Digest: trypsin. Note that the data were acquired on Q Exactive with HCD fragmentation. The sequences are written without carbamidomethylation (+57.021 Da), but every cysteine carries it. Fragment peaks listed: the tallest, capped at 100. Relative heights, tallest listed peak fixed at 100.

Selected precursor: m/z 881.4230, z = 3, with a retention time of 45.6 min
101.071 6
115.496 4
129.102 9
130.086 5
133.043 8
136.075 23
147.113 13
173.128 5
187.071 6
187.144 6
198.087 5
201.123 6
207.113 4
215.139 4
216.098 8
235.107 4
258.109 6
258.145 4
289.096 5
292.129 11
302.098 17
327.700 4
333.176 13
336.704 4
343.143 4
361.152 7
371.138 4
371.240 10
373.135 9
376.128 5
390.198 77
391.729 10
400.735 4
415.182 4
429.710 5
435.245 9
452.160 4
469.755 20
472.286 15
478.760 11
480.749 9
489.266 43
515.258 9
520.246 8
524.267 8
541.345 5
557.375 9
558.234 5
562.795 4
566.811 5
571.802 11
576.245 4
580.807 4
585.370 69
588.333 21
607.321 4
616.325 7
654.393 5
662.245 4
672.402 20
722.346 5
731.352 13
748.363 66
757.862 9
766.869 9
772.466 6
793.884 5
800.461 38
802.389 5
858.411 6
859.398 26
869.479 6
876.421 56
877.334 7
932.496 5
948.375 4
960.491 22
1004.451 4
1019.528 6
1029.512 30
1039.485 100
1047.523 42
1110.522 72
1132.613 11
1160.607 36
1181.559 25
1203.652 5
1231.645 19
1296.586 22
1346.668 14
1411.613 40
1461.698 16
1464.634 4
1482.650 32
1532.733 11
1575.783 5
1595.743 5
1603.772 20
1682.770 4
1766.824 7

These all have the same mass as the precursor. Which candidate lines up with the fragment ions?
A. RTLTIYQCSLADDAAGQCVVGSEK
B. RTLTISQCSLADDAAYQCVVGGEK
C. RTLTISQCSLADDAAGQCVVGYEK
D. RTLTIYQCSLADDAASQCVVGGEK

Choose B, RTLTISQCSLADDAAYQCVVGGEK.

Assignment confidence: 99%
Annotation:
| m/z | ion |
|---|---|
| 1039.485 | y(9) |
| 390.198 | y(4) |
| 1110.522 | y(10) |
| 585.370 | b(5) |
| 748.363 | y(7) |
| 876.421 | y(8) |
| 489.266 | y(5) |
| 1047.523 | b(9) |
| 1411.613 | y(13) |
| 800.461 | b(7) |
| 1160.607 | b(10) |
| 1482.650 | y(14) |
| 1029.512 | b(9)-H2O |
| 859.398 | y(8)-NH3 |
| 1181.559 | y(11) |
| 136.075 | imm Y |
| 960.491 | b(8) |
| 1296.586 | y(12) |
| 588.333 | y(6) |
| 1603.772 | b(15) |
| 672.402 | b(6) |
| 1231.645 | b(11) |
| 302.098 | internal-ADD |
| 1461.698 | b(13) |
| 472.286 | b(4) |
| 1346.668 | b(12) |
| 731.352 | b(13)^2 |
| 147.113 | y(1) |
| 333.176 | y(3) |
| 1132.613 | a(10) |
| 571.802 | b(10)-H2O^2 |
| 1532.733 | b(14) |
| 292.129 | internal-YQ |
| 391.729 | b(7)-H2O^2 |
| 371.240 | b(3) |
| 373.135 | internal-ADDA |
| 515.258 | b(9)-H2O^2 |
| 129.102 | y(1)-H2O |
| 557.375 | a(5) |
| 766.869 | b(14)^2 |
| 480.749 | b(8)^2 |
| 757.862 | b(14)-H2O^2 |
| 520.246 | y(9)^2 |
| 216.098 | internal-SQ |
| 133.043 | imm C(cam) |
| 524.267 | b(9)^2 |
| 361.152 | internal-CSL |
| 616.325 | b(11)^2 |
| 1766.824 | b(16) |
| 772.466 | a(7) |
| 101.071 | imm Q |
| 858.411 | y(8)-H2O |
| 187.144 | internal-TL-CO |
| 1019.528 | a(9) |
| 258.109 | internal-DAA |
| 187.071 | internal-AD |
| 201.123 | internal-IS |
| 130.086 | y(1)-NH3 |
| 173.128 | internal-IS-CO |
| 1203.652 | a(11) |
| 932.496 | a(8) |
| 376.128 | internal-SQC |
| 198.087 | internal-SQ-H2O |
| 654.393 | b(6)-H2O |
| 1595.743 | y(15) |
| 802.389 | b(15)^2 |
| 289.096 | internal-QC |
| 429.710 | y(8)-H2O^2 |
| 722.346 | b(13)-H2O^2 |
| 1575.783 | a(15) |
| 1464.634 | y(14)-H2O |
| 235.107 | internal-AY |
| 327.700 | b(6)-H2O^2 |
| 343.143 | internal-CSL-H2O |
| 400.735 | b(7)^2 |
| 207.113 | internal-AY-CO |
| 336.704 | b(6)^2 |
| 580.807 | b(10)^2 |
| 415.182 | internal-LADD |
| 452.160 | internal-YQC |
| 215.139 | internal-TL |
| 1682.770 | y(16) |
| 258.145 | y(2)-H2O |
| 607.321 | b(11)-H2O^2 |